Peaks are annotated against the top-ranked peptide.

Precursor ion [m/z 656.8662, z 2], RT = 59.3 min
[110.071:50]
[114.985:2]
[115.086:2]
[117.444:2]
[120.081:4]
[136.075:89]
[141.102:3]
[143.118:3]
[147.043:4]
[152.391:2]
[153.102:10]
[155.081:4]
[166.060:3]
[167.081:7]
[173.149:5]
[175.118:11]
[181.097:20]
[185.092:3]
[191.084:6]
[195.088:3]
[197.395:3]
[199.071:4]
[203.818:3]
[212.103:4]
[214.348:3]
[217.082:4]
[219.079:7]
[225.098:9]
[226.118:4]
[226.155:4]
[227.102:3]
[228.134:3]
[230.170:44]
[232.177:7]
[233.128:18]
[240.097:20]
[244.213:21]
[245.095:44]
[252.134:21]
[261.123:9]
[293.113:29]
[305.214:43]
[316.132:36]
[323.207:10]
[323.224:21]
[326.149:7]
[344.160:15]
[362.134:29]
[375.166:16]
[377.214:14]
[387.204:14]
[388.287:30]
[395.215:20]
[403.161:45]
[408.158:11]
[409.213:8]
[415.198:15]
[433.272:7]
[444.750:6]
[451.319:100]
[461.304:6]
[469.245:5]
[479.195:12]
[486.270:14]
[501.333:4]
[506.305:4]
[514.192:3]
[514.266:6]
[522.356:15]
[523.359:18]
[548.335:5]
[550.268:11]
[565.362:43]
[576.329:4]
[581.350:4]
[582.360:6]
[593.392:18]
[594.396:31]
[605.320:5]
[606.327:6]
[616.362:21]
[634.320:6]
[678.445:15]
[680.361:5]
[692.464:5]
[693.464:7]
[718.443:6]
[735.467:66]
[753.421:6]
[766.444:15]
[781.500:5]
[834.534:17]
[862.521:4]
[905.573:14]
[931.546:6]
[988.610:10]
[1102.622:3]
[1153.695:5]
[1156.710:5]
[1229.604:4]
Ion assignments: y1 = 451.319 | y2 = 565.362 | y3 = 678.445 | y4 = 735.467 | y5 = 834.534 | y6 = 905.573 | b2 = 261.123 | b3 = 408.158 | b4 = 479.195 | y2-NH3 = 548.335 | y4-NH3 = 718.443 | y7-CH4SO = 988.610 | b3-CH4SO = 344.160 | b4-CH4SO = 415.198 | b5-CH4SO = 514.266 | a2 = 233.128 | internal AVG = 228.134 | internal PM[+15.9949]A = 316.132 | internal M[+15.9949]AVG = 375.166 | imm(Y) = 136.075 | tag ion = 305.214
Shortlist:
1) YPM[+15.9949]AVGLNK[+304.2071]: 98%
Theoretical neutral mass: 1311.7181 Da; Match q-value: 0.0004; Protein match: Large ribosomal subunit protein eL36 (Rpl36, P47964); Position in protein: 5-13; Precursor neutral mass: 1311.718 Da

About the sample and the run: Taxonomy: Mus musculus. The sample: material: chondrocytes; extract: total protein (unenriched); fraction: 02. Digestion of the proteins employed trypsin. What were the spectra measured on? Orbitrap Fusion Lumos.